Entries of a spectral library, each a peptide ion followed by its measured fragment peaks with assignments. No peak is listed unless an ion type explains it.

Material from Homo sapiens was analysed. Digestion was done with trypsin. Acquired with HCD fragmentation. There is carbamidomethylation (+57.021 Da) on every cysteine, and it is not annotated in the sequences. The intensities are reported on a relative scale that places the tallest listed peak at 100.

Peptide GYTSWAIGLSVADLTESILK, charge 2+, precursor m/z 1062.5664
mz:129.102, rel:10, ion:y1-H2O
mz:136.075, rel:15, ion:immonium Y
mz:147.112, rel:13, ion:y1
mz:159.092, rel:23, ion:immonium W
mz:193.096, rel:12, ion:a2
mz:221.092, rel:17, ion:b2
mz:242.149, rel:8, ion:AIG internal
mz:258.123, rel:12, ion:WA internal
mz:260.196, rel:15, ion:y2
mz:265.118, rel:4, ion:YT internal
mz:274.118, rel:12, ion:SW internal
mz:304.128, rel:12, ion:b3-H2O
mz:322.139, rel:18, ion:b3
mz:327.144, rel:12, ion:SWA-H2O internal
mz:345.156, rel:17, ion:SWA internal
mz:357.154, rel:12, ion:TSW-H2O internal
mz:375.166, rel:9, ion:TSW internal
mz:391.157, rel:17, ion:b4-H2O
mz:446.200, rel:11, ion:TSWA internal
mz:460.313, rel:22, ion:y4
mz:577.239, rel:14, ion:b5-H2O
mz:589.354, rel:12, ion:y5
mz:638.291, rel:11, ion:a6
mz:648.275, rel:36, ion:b6-H2O
mz:666.287, rel:13, ion:b6
mz:690.403, rel:19, ion:y6
mz:761.358, rel:14, ion:b7-H2O
mz:779.374, rel:7, ion:b7
mz:803.486, rel:18, ion:y7
mz:818.385, rel:10, ion:b8-H2O
mz:836.386, rel:7, ion:b8
mz:918.508, rel:21, ion:y8
mz:989.552, rel:39, ion:y9
mz:1088.621, rel:24, ion:y10
mz:1175.651, rel:60, ion:y11
mz:1288.737, rel:23, ion:y12
mz:1345.754, rel:100, ion:y13
mz:1458.844, rel:37, ion:y14
mz:1529.868, rel:25, ion:y15
Match probability: 99%

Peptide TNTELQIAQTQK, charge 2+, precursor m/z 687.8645
mz:101.071, rel:39, ion:immonium Q
mz:129.102, rel:82, ion:y1-H2O
mz:130.087, rel:32, ion:y1-NH3
mz:147.113, rel:49, ion:y1
mz:199.071, rel:15, ion:b2-NH3
mz:216.098, rel:100, ion:b2
mz:258.145, rel:16, ion:y2-NH3
mz:299.135, rel:29, ion:b3-H2O
mz:317.145, rel:23, ion:b3
mz:376.219, rel:43, ion:y3
mz:428.178, rel:16, ion:b4-H2O
mz:446.189, rel:8, ion:b4
mz:487.251, rel:17, ion:y4-NH3
mz:504.277, rel:33, ion:y4
mz:575.313, rel:79, ion:y5
mz:799.432, rel:40, ion:y7-NH3
mz:816.457, rel:52, ion:y7
mz:929.540, rel:64, ion:y8
mz:1058.576, rel:23, ion:y9
Match probability: 99%

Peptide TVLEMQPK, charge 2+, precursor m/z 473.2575
mz:101.071, rel:10, ion:immonium Q
mz:102.055, rel:2, ion:immonium E
mz:104.053, rel:2, ion:immonium M
mz:129.102, rel:24, ion:y1-H2O
mz:130.086, rel:4, ion:y1-NH3
mz:147.113, rel:6, ion:y1
mz:173.128, rel:100, ion:a2
mz:183.112, rel:1, ion:b2-H2O
mz:201.123, rel:21, ion:b2
mz:215.139, rel:6, ion:LE-CO internal
mz:226.154, rel:6, ion:y2-H2O
mz:243.133, rel:13, ion:LE internal
mz:244.165, rel:31, ion:y2
mz:260.106, rel:7, ion:MQ internal
mz:354.214, rel:4, ion:y3-H2O
mz:355.197, rel:6, ion:y3-NH3
mz:371.138, rel:1, ion:EMQ-H2O internal
mz:372.224, rel:2, ion:y3
mz:374.173, rel:4, ion:LEM internal
mz:389.147, rel:2, ion:EMQ internal
mz:502.234, rel:3, ion:LEMQ internal
mz:503.265, rel:10, ion:y4
mz:614.294, rel:2, ion:y5-H2O
mz:632.306, rel:12, ion:y5
mz:745.390, rel:35, ion:y6
mz:844.463, rel:1, ion:y7
Match probability: 99%

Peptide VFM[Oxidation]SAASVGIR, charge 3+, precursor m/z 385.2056
mz:120.081, rel:24, ion:immonium F
mz:158.093, rel:7, ion:y1-NH3
mz:175.120, rel:28, ion:y1
mz:219.150, rel:11, ion:a2
mz:288.203, rel:8, ion:y2
mz:345.226, rel:100, ion:y3
mz:394.181, rel:6, ion:b3
mz:444.294, rel:29, ion:y4
mz:463.202, rel:9, ion:b4-H2O
mz:481.216, rel:6, ion:b4
mz:531.327, rel:36, ion:y5
mz:534.242, rel:8, ion:b5-H2O
mz:552.251, rel:7, ion:b5
mz:584.352, rel:6, ion:y6-H2O
mz:602.365, rel:14, ion:y6
mz:742.423, rel:9, ion:y8-H2O
Match probability: 99%

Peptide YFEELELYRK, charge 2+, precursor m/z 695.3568
mz:102.055, rel:12, ion:immonium E
mz:120.081, rel:54, ion:immonium F
mz:129.102, rel:40, ion:y1-H2O
mz:130.086, rel:12, ion:y1-NH3
mz:136.076, rel:100, ion:immonium Y
mz:147.113, rel:17, ion:y1
mz:215.139, rel:11, ion:EL-CO internal
mz:243.134, rel:6, ion:EL internal
mz:259.092, rel:9, ion:EE internal
mz:277.117, rel:11, ion:FE internal
mz:283.144, rel:82, ion:a2
mz:303.213, rel:6, ion:y2
mz:311.138, rel:25, ion:b2
mz:406.161, rel:6, ion:FEE internal
mz:440.182, rel:12, ion:b3
mz:466.277, rel:10, ion:y3
mz:579.363, rel:16, ion:y4
mz:613.822, rel:9, ion:y9++
mz:708.407, rel:32, ion:y5
mz:821.490, rel:27, ion:y6
mz:950.530, rel:29, ion:y7
mz:1061.554, rel:7, ion:y8-H2O
mz:1079.572, rel:48, ion:y8
Match probability: 99%

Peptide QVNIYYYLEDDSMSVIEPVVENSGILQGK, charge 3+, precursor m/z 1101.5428
mz:104.053, rel:15, ion:immonium M
mz:129.102, rel:12, ion:y1-H2O
mz:136.076, rel:11, ion:immonium Y
mz:169.133, rel:30, ion:PV-CO internal
mz:187.107, rel:8, ion:y2-NH3
mz:197.129, rel:34, ion:PV internal
mz:200.139, rel:19, ion:a2
mz:204.134, rel:33, ion:y2
mz:215.139, rel:10, ion:LE-CO internal
mz:228.134, rel:20, ion:b2
mz:243.134, rel:18, ion:LE internal
mz:296.197, rel:11, ion:PVV internal
mz:315.167, rel:10, ion:y3-NH3
mz:325.149, rel:19, ion:b3-NH3
mz:326.172, rel:8, ion:EPV internal
mz:332.191, rel:18, ion:y3
mz:340.188, rel:9, ion:IEP internal
mz:342.174, rel:16, ion:b3
mz:438.236, rel:20, ion:b4-NH3
mz:445.279, rel:28, ion:y4
mz:455.262, rel:14, ion:b4
mz:601.295, rel:15, ion:b5-NH3
mz:615.385, rel:15, ion:y6
mz:618.323, rel:15, ion:b5
mz:620.846, rel:32, ion:y12++
mz:702.419, rel:11, ion:y7
mz:764.365, rel:22, ion:b6-NH3
mz:781.389, rel:23, ion:b6
mz:816.460, rel:19, ion:y8
mz:927.433, rel:12, ion:b7-NH3
mz:944.453, rel:14, ion:b7
mz:945.492, rel:33, ion:y9
mz:1040.507, rel:8, ion:b8-NH3
mz:1044.565, rel:31, ion:y10
mz:1057.533, rel:13, ion:b8
mz:1186.574, rel:9, ion:b9
mz:1223.661, rel:9, ion:y12-NH3
mz:1240.690, rel:100, ion:y12
mz:1352.710, rel:8, ion:y13-NH3
mz:1369.740, rel:27, ion:y13
mz:1482.805, rel:16, ion:y14
Match probability: 99%